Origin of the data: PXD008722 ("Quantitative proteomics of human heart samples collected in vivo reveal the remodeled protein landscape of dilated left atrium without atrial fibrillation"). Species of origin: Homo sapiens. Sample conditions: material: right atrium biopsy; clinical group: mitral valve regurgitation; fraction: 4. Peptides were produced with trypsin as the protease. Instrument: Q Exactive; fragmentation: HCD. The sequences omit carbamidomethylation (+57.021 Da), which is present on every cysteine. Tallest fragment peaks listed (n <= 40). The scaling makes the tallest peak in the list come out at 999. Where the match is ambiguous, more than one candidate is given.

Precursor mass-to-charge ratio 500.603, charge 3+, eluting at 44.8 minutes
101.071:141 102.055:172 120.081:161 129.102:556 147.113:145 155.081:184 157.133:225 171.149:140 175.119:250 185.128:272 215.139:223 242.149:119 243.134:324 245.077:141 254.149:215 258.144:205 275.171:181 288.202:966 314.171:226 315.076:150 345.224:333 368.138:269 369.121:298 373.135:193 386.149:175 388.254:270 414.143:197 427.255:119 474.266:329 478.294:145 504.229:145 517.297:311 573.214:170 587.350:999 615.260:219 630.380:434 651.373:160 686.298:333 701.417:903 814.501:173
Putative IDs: {"IEDEQALAIQ[Deamidated]LQK": "99%"}
Molecular formula: C65H110N16O24 | Share of listed intensity explained: 46% | Bond coverage: 9 of 12 | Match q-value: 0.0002 | Observed mass: 1498.787 Da
Fragment matches: 101.071 is Q immonium; 102.055 is E immonium; 129.102 is y1-18; 147.113 is y1; 215.139 is a2; 243.134 is b2; 258.144 is y2-17; 275.171 is y2; 314.171 is internal-AIQ[Deamidated]; 373.135 is internal-DEQ; 388.254 is y3; 427.255 is internal-LAIQ[Deamidated]; 517.297 is y4; 615.260 is b5; 630.380 is y5; 686.298 is b6; 701.417 is y6; 814.501 is y7